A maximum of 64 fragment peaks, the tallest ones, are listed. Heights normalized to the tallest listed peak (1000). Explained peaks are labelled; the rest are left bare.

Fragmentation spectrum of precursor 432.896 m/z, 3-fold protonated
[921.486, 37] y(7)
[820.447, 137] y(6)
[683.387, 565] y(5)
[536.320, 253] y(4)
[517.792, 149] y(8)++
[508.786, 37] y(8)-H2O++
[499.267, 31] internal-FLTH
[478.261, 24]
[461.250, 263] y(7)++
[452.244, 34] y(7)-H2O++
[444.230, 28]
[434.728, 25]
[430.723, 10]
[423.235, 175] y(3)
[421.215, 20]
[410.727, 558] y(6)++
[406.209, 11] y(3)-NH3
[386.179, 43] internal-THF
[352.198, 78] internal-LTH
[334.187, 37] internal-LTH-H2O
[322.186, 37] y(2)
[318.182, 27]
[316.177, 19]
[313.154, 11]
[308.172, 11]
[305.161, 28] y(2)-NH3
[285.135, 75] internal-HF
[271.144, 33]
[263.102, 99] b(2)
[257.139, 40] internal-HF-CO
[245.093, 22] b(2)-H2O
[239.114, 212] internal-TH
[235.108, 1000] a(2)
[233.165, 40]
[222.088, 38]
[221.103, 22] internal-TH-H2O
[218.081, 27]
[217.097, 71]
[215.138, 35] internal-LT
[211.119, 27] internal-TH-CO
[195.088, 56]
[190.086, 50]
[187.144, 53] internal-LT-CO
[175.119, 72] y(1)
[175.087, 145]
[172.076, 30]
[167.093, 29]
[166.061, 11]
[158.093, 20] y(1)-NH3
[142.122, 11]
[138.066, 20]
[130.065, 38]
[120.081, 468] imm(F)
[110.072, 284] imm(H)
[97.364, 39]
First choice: DFLTHFLTFR - 0.99
Modifications: none
Molecular formula: C63H89N15O15
Matched intensity: 86%
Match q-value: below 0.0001

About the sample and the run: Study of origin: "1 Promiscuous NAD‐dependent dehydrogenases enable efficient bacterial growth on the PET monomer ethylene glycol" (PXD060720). The sample derives from Paracoccus denitrificans SD1. The sample: material: cells. Digestion protease: trypsin. The mass spectrometer used was Orbitrap Exploris 480, with HCD as the fragmentation method.